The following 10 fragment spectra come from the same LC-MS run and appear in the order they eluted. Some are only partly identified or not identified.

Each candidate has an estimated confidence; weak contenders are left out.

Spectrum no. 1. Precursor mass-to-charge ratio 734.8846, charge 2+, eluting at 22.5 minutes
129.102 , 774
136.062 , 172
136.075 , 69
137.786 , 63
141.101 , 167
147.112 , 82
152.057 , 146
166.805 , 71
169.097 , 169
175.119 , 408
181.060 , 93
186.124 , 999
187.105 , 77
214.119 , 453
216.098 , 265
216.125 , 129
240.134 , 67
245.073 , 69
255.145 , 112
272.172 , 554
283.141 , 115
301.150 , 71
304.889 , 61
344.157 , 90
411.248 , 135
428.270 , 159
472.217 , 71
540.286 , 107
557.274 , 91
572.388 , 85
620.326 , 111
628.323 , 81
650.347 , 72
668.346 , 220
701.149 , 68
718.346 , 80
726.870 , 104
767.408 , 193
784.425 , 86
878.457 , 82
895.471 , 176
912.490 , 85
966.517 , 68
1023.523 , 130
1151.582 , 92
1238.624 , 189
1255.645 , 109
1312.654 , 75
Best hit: NVSQQQVQERPR
P(correct): 99%
Intensity explained: 65% | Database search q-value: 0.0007 | Protein match: 40S ribosomal protein S17 (Aud_001004, A0A8H3SAC1) | Termini: one end was not made by the enzyme | Residues whose order the peaks leave open: N1-V2, Q6-E9
Annotation: 169.097 (int. VS-H2O), 175.119 (y1), 186.124 (a2), 187.105 (int. VS), 214.119 (b2), 216.098 (int. SQ), 255.145 (y2-NH3), 272.172 (y2), 283.141 (b3-H2O), 301.150 (b3), 344.157 (int. SQQ), 411.248 (y3-NH3), 428.270 (y3), 472.217 (int. SQQQ), 540.286 (y4-NH3), 557.274 (b5), 628.323 (y10^2+), 668.346 (y5-NH3), 767.408 (y6-NH3), 895.471 (y7-NH3), 912.490 (y7), 1023.523 (y8-NH3), 1151.582 (y9-NH3), 1238.624 (y10-NH3), 1255.645 (y10)

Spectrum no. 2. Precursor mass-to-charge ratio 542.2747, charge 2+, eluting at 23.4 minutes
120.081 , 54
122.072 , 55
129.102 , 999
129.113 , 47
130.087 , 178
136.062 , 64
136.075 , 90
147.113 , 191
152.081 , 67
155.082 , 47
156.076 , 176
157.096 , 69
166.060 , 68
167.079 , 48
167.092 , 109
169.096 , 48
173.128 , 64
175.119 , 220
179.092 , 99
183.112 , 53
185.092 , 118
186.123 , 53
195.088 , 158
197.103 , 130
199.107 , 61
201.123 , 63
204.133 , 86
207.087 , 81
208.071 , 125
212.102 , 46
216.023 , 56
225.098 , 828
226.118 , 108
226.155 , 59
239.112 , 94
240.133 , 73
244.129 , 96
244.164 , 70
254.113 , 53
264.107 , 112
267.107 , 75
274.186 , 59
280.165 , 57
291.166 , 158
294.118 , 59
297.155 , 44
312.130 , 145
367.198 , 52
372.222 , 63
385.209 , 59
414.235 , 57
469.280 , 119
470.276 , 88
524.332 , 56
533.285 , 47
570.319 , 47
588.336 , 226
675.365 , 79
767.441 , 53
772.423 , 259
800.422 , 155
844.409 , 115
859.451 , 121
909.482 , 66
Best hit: SHSPSPSLSGK
P(correct): 99%
Intensity explained: 49% | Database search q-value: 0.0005 | Termini: one end was not made by the enzyme | Residues whose order the peaks leave open: S1-H2, P6-L8
Annotation: 129.102 (y1-H2O), 130.087 (y1-NH3), 147.113 (y1), 186.123 (y2-H2O), 197.103 (a2), 204.133 (y2), 207.087 (b2-H2O), 225.098 (b2), 291.166 (y3), 294.118 (b3-H2O), 312.130 (b3), 385.209 (int. SPSL), 570.319 (y6-H2O), 588.336 (y6), 675.365 (y7), 772.423 (y8), 859.451 (y9)

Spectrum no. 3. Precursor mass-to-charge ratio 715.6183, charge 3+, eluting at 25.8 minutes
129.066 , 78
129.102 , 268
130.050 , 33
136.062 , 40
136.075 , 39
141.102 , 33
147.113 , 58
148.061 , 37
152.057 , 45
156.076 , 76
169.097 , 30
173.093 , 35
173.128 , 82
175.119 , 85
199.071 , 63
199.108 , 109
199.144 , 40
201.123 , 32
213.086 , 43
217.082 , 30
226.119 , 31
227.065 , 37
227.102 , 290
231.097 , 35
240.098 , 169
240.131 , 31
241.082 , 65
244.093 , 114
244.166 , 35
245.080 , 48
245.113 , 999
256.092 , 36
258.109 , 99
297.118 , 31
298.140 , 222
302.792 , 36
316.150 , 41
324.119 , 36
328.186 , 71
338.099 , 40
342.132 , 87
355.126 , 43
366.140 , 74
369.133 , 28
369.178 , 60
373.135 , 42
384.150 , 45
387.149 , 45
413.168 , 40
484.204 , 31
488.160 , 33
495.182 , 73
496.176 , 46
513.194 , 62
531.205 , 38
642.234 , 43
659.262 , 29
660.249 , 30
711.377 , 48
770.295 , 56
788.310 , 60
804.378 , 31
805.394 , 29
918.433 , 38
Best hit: EQGSEQEEQDEQDPEAAPE
P(correct): 90%
Intensity explained: 62% | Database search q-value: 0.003 | Termini: one end was not made by the enzyme | Residues whose order the peaks leave open: E1-Q2, G3-E5, E8-A16
Annotation: 130.050 (y1-H2O), 141.102 (int. AP-CO), 148.061 (y1), 169.097 (int. AP), 199.071 (int. SE-H2O), 213.086 (int. DP), 217.082 (int. SE), 227.102 (y2-H2O), 240.098 (b2-H2O), 241.082 (b2-NH3), 244.093 (int. QD), 245.113 (y2), 258.109 (b2), 297.118 (b3-H2O), 298.140 (y3-H2O), 316.150 (y3), 324.119 (int. DPE-H2O), 342.132 (int. DPE), 355.126 (int. EQD-H2O), 369.178 (y4-H2O), 373.135 (int. EQD), 384.150 (b4-H2O), 387.149 (int. EQE), 413.168 (int. DPEA), 488.160 (int. DEQD), 513.194 (b5-H2O), 531.205 (b5), 642.234 (b6-NH3), 659.262 (b6), 770.295 (b7-H2O), 788.310 (b7)

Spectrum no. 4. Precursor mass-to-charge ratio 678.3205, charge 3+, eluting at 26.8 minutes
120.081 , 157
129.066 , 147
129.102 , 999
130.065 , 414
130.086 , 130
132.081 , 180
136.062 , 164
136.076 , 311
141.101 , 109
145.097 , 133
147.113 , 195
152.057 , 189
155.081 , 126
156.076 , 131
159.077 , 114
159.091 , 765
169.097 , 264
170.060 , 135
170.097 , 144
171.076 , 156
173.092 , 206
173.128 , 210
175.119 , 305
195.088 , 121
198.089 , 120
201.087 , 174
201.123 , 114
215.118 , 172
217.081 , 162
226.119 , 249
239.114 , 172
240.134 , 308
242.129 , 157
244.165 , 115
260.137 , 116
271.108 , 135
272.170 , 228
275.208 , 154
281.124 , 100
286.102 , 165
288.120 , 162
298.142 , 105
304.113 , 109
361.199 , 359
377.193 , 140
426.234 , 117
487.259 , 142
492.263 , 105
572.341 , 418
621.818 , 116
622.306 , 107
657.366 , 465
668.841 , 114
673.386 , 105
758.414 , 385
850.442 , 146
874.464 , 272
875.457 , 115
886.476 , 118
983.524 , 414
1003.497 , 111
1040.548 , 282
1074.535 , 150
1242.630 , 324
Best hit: WTSSEAEPAAESNTPAEKK
P(correct): 90%
Intensity explained: 36% | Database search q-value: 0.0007 | Termini: one end was not made by the enzyme | Residues whose order the peaks leave open: W1-E7, P8-A9, S12-N13, P15-E17
Annotation: 129.102 (y1-H2O), 130.086 (y1-NH3), 147.113 (y1), 159.091 (imm(W)), 240.134 (int. PAA), 260.137 (a2), 275.208 (y2), 286.102 (int. SSE-H2O), 288.120 (int. SEA), 298.142 (int. AEP), 304.113 (int. SSE), 426.234 (int. PAEK), 572.341 (y5), 621.818 (y12^2+), 673.386 (y6), 874.464 (y8), 1003.497 (y9), 1074.535 (y10), 1242.630 (y12)

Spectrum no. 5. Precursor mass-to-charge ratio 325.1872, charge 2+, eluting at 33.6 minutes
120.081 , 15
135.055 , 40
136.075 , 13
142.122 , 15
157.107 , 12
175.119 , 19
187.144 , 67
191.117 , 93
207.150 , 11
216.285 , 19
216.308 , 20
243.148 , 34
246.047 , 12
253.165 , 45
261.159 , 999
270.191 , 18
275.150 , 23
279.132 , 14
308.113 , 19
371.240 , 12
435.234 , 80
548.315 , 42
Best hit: unassigned

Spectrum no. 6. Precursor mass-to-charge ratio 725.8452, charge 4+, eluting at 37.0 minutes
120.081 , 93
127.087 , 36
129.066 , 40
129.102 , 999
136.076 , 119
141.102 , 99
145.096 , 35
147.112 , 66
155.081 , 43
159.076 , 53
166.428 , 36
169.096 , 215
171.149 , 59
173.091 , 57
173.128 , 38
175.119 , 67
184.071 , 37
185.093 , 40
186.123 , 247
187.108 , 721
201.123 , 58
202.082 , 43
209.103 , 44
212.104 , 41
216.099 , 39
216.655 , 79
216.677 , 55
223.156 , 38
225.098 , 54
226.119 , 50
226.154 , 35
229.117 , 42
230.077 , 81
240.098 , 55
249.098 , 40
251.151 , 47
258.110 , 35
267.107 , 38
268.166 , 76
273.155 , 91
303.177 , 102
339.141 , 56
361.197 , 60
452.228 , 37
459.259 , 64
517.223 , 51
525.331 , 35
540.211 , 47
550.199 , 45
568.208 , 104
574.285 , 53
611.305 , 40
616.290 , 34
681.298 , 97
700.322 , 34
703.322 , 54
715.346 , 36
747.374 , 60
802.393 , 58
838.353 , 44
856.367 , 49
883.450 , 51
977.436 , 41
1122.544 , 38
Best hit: NDGGSHISSPNYHEHAKPAVVEDSGKPA
P(correct): 90%
Intensity explained: 37% | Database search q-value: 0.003 | Protein match: Cell surface glycoprotein 1 (IFM60648_09231, A0ABQ1AZG0) | Termini: one end was not made by the enzyme | Residues whose order the peaks leave open: N1-D2, G3-H6, S8-V20, S24-K26, P27-A28
Annotation: 136.076 (imm(Y)), 169.096 (y2-H2O), 187.108 (y2), 202.082 (a2), 230.077 (b2), 268.166 (int. PAV), 273.155 (int. SGK), 339.141 (int. GGSH), 459.259 (y5), 550.199 (b6-H2O), 568.208 (b6), 574.285 (y6), 611.305 (int. PAVVED), 681.298 (b7), 700.322 (b20^3+), 703.322 (y7), 802.393 (y8), 883.450 (y9-H2O)

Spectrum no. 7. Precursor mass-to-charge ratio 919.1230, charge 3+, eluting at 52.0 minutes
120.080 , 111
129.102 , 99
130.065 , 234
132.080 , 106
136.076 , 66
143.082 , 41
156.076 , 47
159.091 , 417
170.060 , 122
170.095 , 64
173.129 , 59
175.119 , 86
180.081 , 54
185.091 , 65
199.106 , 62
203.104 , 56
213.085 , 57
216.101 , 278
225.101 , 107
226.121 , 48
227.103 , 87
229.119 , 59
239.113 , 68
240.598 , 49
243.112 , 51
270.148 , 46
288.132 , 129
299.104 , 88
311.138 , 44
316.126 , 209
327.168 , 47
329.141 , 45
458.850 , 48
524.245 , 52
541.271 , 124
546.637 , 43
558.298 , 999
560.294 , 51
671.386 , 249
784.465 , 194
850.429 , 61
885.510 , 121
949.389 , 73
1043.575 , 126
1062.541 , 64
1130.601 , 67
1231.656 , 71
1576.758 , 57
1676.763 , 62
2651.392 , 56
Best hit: WESTVEPIHTSAGETSGTTLLPTGAGR
P(correct): 90%
Intensity explained: 55% | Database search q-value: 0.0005 | Termini: one end was not made by the enzyme | Residues whose order the peaks leave open: W1-E2, S3-E14, G17-T18, P22-G26
Annotation: 159.091 (imm(W)), 175.119 (y1), 199.106 (int. PT), 227.103 (int. EP), 229.119 (int. VE), 239.113 (int. HT), 288.132 (a2), 316.126 (b2), 541.271 (y6-NH3), 558.298 (y6), 671.386 (y7), 784.465 (y8), 885.510 (y9), 1043.575 (y11), 1130.601 (y12), 1231.656 (y13)

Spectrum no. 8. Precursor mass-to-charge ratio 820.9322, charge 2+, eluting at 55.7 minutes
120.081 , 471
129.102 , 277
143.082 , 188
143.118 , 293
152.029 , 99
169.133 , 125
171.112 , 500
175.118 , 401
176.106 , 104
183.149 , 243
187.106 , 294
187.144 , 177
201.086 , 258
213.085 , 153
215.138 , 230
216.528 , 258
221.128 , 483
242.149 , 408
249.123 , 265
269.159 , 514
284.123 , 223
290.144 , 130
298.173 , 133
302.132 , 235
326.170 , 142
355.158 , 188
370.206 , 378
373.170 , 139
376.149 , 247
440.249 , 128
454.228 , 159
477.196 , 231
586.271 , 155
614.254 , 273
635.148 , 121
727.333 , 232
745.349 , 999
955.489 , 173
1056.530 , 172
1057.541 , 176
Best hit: VAAETITPIPYDTHI
P(correct): 99%
Intensity explained: 52% | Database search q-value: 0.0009 | Termini: one end was not made by the enzyme | Residues whose order the peaks leave open: V1-A2, E4-I6, P8-I9, P10-D12, H14-I15
Annotation: 143.118 (a2), 171.112 (b2), 242.149 (b3), 269.159 (y2), 284.123 (int. AET-H2O), 302.132 (int. AET), 370.206 (y3), 373.170 (int. AAET), 376.149 (int. PYD), 454.228 (b5-H2O), 477.196 (int. PYDT), 614.254 (int. PYDTH), 727.333 (y6-H2O), 745.349 (y6), 955.489 (y8), 1056.530 (y9), 1057.541 (y9 iso1)

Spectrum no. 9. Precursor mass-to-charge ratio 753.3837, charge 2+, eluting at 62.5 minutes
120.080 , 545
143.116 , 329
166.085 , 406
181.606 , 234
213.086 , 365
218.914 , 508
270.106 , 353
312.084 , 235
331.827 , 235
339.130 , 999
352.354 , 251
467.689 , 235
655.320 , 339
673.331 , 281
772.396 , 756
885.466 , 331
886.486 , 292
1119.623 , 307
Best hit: TFHTSVVLPDGSVF
P(correct): 85%
Intensity explained: 38% | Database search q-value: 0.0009 | Termini: one end was not made by the enzyme | Residues whose order the peaks leave open: T1-V6, P9-V13
Annotation: 120.080 (imm(F)), 166.085 (y1), 655.320 (b6-H2O), 673.331 (b6), 772.396 (b7), 885.466 (b8)

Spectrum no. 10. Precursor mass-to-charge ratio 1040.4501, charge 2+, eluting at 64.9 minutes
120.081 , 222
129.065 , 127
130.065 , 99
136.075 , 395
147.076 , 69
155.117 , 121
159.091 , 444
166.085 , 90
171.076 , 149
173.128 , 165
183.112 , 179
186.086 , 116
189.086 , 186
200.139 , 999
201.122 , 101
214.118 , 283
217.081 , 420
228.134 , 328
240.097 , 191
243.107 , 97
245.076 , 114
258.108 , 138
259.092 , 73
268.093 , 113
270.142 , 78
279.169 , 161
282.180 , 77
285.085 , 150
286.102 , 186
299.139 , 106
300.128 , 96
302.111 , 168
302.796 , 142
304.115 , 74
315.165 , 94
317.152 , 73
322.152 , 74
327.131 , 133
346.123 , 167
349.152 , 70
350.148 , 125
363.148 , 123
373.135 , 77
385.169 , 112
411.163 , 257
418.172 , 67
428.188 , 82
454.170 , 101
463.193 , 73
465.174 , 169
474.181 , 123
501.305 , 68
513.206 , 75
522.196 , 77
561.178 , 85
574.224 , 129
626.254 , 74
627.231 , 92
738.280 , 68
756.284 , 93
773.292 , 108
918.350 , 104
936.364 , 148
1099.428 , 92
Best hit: TDEQGGGQYYWDSTVNLF
P(correct): 90%
Intensity explained: 37% | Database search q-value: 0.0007 | Termini: one end was not made by the enzyme | Residues whose order the peaks leave open: T1-D2, G5-Y9, W11-N16
Annotation: 120.081 (imm(F)), 136.075 (imm(Y)), 159.091 (imm(W)), 166.085 (y1), 189.086 (a2), 217.081 (b2), 243.107 (int. QGG), 279.169 (y2), 286.102 (int. DST-H2O), 300.128 (int. QGGG), 304.115 (int. DST), 315.165 (int. TVN), 346.123 (b3), 349.152 (int. GQY), 373.135 (int. DEQ), 465.174 (int. YWD), 474.181 (b4), 627.231 (b7-H2O), 918.350 (b9-H2O), 936.364 (b9), 1099.428 (b10)

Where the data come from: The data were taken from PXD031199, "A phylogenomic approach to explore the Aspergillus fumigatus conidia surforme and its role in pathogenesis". Sample conditions: material: conidial surface peptides (trypsin shaving); medium: potato dextrose agar. Digestion enzyme: trypsin. Data acquired on Q Exactive HF.